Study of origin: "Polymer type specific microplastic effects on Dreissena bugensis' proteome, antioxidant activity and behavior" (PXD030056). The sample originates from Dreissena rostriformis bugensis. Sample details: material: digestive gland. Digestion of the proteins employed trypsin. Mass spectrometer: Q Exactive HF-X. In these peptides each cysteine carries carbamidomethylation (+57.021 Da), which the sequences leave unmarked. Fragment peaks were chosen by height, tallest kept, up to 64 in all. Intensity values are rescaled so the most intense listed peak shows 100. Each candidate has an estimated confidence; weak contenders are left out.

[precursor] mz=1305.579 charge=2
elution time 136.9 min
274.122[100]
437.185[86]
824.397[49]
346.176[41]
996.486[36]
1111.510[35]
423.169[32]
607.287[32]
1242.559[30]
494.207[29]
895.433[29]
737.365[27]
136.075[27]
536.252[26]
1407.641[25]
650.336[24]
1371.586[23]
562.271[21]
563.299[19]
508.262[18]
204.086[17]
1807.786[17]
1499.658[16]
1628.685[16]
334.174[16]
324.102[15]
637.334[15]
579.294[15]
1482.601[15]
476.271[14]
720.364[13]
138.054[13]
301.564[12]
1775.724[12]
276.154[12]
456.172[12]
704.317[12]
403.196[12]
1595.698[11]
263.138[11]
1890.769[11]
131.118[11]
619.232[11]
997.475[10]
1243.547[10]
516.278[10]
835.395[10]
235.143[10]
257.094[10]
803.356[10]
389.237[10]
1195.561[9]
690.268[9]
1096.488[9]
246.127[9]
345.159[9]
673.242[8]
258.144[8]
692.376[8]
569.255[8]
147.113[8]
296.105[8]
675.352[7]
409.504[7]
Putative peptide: LPDNEYAPDGMPDVAWSDYGELR
Conf.: strong
Modified residues: none | Chemical formula: C115H164N28O40S | Explained intensity: 12% | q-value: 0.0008 | Precursor neutral mass: 2609.143 Da | Residues whose order the peaks leave open: L1-E5, Y6-A7, P8-D9, G10-M11, P12-D13, A15-D18, Y19-R23
Matched peaks:
immonium Y	136.075
b5	569.255
y5	637.334
y12²⁺	704.317
b7	803.356
y9	1096.488
y10	1195.561
y12	1407.641
y14	1595.698
y16	1807.786